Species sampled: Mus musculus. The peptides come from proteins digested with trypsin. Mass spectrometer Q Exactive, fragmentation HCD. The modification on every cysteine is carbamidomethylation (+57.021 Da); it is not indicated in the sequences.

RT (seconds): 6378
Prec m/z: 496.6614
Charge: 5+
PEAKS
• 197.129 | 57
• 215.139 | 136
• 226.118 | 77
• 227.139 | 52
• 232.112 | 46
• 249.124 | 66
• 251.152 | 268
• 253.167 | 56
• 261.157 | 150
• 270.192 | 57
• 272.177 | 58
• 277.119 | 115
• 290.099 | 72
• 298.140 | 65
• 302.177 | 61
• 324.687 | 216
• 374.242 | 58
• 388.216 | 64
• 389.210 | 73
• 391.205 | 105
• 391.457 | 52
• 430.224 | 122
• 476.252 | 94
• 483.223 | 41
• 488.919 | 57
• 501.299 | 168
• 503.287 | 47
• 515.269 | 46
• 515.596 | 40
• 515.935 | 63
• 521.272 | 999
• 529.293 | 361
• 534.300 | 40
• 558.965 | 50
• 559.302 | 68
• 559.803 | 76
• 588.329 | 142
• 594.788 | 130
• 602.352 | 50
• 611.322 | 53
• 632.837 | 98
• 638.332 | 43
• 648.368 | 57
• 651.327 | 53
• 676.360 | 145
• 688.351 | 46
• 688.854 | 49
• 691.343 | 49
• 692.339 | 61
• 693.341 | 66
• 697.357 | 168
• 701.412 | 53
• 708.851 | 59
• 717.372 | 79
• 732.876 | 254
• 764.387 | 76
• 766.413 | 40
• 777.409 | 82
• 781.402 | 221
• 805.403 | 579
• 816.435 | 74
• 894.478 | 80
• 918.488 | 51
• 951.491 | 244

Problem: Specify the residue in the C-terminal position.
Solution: That is lysine (K).

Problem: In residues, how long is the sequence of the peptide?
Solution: It contains 21 residues.

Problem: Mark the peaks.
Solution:
  249.124 internal-FE-CO
  253.167 b2-NH3
  261.157 y2
  270.192 b2
  277.119 internal-FE
  298.140 internal-PAE
  374.242 y3
  430.224 b3
  476.252 y8++
  483.223 internal-PAENA
  488.919 y13+++
  501.299 a4
  503.287 y4
  521.272 y14+++
  529.293 b4
  558.965 y15+++
  559.302 y15+++ isotope
  602.352 y5
  632.837 y11++
  648.368 a5
  676.360 b5
  688.351 y12-H2O++
  688.854 y12-H2O++ isotope
  691.343 internal-PHDVEI
  692.339 b12-NH3++
  697.357 y12++
  717.372 y6
  732.876 y13++
  777.409 a6
  781.402 y14++
  805.403 b6
  918.488 b7
  951.491 y8

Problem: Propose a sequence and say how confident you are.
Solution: LRCVFELPAENAKPHDVEINK
Assignment confidence: 0.99
Likely interfering peptide: SSDLGGLWR/2 at m/z 495.75, with b3 290.099, y5 588.329, y6 701.412, y7 816.435